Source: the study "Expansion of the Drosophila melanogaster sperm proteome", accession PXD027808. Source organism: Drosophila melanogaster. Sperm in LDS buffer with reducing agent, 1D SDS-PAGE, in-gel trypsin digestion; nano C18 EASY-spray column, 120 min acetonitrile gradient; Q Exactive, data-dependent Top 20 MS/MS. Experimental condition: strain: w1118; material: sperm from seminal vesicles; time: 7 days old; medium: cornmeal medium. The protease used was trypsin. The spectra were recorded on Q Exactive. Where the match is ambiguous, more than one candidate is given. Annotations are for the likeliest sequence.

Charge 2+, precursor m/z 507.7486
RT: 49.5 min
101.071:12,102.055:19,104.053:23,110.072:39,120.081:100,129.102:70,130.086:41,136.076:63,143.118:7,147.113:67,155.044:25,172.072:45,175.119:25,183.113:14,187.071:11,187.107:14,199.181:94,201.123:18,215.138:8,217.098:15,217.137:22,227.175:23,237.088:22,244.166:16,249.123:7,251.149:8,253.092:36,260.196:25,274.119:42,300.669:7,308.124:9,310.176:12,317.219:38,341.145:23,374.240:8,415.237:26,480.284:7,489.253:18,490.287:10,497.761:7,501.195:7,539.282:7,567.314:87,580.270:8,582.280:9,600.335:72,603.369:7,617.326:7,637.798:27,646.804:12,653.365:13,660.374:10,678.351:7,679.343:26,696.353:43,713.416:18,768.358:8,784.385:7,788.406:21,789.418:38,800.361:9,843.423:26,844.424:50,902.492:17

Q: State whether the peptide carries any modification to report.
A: No modifications to list.

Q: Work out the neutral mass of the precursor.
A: A neutral mass of 1013.483 Da follows from (m/z − 1.00728) × 2.

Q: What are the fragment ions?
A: 102.055 = immonium E, 120.081 = immonium F, 129.102 = y(1)-H2O, 130.086 = y(1)-NH3, 136.076 = immonium Y, 147.113 = y(1), 155.044 = b(2)-NH3, 172.072 = b(2), 260.196 = y(2), 308.124 = internal SYG, 317.219 = y(3), 480.284 = y(4), 567.314 = y(5), 678.351 = y(6)-H2O, 696.353 = y(6), 843.423 = y(7)

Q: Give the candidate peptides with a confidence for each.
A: GNFESYGLK (firm, 99%)

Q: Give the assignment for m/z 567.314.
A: The ion at m/z 567.314 is y(5), corresponding to the last 5 residues (SYGLK), charge 1+.

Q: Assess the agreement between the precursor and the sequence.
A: Referenced to the computed m/z of 507.7482, the error is +0.8 ppm.